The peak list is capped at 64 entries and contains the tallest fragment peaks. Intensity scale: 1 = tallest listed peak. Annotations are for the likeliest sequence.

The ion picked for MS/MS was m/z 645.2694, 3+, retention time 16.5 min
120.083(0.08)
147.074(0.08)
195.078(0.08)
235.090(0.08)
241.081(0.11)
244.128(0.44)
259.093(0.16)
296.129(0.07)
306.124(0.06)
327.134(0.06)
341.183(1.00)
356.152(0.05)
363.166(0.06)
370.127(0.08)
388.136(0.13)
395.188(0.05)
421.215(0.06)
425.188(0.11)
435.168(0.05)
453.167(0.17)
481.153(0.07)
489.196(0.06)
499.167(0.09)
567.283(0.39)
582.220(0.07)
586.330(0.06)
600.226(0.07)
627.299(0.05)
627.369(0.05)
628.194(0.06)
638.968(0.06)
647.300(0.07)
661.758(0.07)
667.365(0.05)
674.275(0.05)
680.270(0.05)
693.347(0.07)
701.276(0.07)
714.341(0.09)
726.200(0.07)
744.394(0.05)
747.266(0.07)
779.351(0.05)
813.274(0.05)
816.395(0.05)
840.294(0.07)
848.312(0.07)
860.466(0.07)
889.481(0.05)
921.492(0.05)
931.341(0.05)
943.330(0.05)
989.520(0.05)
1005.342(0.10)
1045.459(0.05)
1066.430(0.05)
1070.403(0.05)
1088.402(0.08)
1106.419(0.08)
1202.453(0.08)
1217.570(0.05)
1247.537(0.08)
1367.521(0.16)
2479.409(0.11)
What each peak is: 147.07 is y1, 244.13 is y2, 341.18 is y3, 567.28 is y5, 714.34 is y6, 259.09 is b2, 388.14 is b3, 1005.34 is b8, 1106.42 is b9, 1367.52 is b11, 241.08 is b2-H2O, 370.13 is b3-H2O, 499.17 is b4-H2O, 628.19 is b5-H2O, 1088.40 is b9-H2O, 1202.45 is b10-H2O, 363.17 is int TNF, 421.22 is int PEPP, 120.08 is Imm-F
Proposed sequence: EEEEEETETNFPEPPQ
Chance of being right: 0.99
Modifications: none; Formula: C81H116N18O37; Precursor mass error: +5.9 ppm; Matched intensity: 54%; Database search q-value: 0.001; Protein: B-lymphocyte antigen CD20 (MS4A1, P11836); Measured neutral mass: 1932.786 Da; Residues whose order the peaks leave open: E4-E8, P12-E13

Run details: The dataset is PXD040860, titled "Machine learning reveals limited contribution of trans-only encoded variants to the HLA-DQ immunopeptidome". Source species: Homo sapiens. Experimental condition: run type: fraction series; strain: IHW09093; material: HLA-homozygous B lymphoblastoid cells; medium: RPMI with 15% fetal bovine serum and sodium pyruvate; extract: HLA-DQ-bound peptides (SPVL3 antibody affinity eluate); fraction: RP-HPLC fraction 19. Proteolytic digestion was not part of the sample preparation. MS/MS acquired on TripleTOF 5600.